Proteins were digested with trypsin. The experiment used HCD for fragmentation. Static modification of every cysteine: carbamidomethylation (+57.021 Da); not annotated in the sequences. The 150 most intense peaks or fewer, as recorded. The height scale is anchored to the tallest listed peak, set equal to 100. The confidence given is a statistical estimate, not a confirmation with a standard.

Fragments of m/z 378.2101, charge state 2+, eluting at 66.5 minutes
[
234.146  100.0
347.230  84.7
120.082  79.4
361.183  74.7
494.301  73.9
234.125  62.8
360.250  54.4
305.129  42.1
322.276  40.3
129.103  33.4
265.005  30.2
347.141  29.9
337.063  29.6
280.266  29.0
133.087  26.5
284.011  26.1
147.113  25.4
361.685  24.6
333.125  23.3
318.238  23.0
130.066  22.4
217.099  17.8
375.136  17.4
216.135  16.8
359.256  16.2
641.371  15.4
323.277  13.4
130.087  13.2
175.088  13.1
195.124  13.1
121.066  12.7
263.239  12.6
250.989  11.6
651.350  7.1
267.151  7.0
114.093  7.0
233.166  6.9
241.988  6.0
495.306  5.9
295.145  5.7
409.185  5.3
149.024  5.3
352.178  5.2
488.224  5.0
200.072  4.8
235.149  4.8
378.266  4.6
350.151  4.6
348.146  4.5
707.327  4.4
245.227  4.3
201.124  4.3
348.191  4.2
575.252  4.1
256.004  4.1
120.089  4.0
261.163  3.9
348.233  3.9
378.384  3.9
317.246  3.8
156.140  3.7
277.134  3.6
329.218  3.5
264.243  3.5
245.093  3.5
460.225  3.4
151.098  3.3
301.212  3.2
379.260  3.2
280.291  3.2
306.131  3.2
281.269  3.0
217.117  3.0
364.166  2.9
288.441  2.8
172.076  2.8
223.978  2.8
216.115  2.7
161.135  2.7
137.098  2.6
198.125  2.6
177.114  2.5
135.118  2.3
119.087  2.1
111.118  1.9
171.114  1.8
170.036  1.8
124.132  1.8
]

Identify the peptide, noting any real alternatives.
NFFLSK, 95%

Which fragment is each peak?
- Imm-F, 120.082
- y1-H2O, 129.103
- y1-NH3, 130.087
- y1, 147.113
- y2-H2O, 216.135
- y2-NH3, 217.117
- a2, 234.125
- y2, 234.146
- y2 M+1, 235.149
- b2-NH3, 245.093
- y3-H2O, 329.218
- y3, 347.230
- internal FLS, 348.191
- y3 M+1, 348.233
- b3, 409.185
- y4, 494.301
- y4 M+1, 495.306
- y5, 641.371